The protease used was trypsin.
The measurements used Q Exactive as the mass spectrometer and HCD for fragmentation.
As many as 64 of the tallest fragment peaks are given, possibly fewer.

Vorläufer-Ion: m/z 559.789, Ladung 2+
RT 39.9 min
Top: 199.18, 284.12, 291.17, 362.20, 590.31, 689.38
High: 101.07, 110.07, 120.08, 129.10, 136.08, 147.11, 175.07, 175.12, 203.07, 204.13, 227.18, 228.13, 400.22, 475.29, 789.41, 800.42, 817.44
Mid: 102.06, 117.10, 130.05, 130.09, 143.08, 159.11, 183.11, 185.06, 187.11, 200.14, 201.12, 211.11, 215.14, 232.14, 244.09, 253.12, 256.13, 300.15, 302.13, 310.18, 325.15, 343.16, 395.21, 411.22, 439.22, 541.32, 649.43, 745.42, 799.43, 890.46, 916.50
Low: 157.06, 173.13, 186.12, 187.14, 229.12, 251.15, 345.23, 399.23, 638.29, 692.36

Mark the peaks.
ion	m/z
imm. Q	101.07
y1-H2O+	129.10
y1-NH3+	130.09
y1+	147.11
a2+	175.07
b2-H2O+	185.06
y2-H2O+	186.12
y2-NH3+	187.11
int(VQ-CO)	200.14
int(DI-CO)	201.12
b2+	203.07
y2+	204.13
int(VQ)	228.13
int(DI)	229.12
b3-H2O+	284.12
y3+	291.17
int(DIA)	300.15
b3+	302.13
int(QVD)	343.16
y4+	362.20
y8-H2O++	400.22
y5+	475.29
y6+	590.31
y7+	689.38
y8-H2O+	799.43
y8-NH3+	800.42
y8+	817.44
y9+	916.50

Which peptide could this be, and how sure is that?
#1 DSVQVDIASGK [99%]

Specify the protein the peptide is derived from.
Small ribosomal subunit protein eS4 (RpS4, P41042), residues 158 to 168.

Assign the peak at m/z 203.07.
The peak at m/z 203.07 belongs to b2+, i.e. the first 2 residues (DS), charge 1+.

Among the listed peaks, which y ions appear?
y1, y2, y3, y4, y5, y6, y7, y8 and y9.

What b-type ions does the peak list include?
b2 and b3.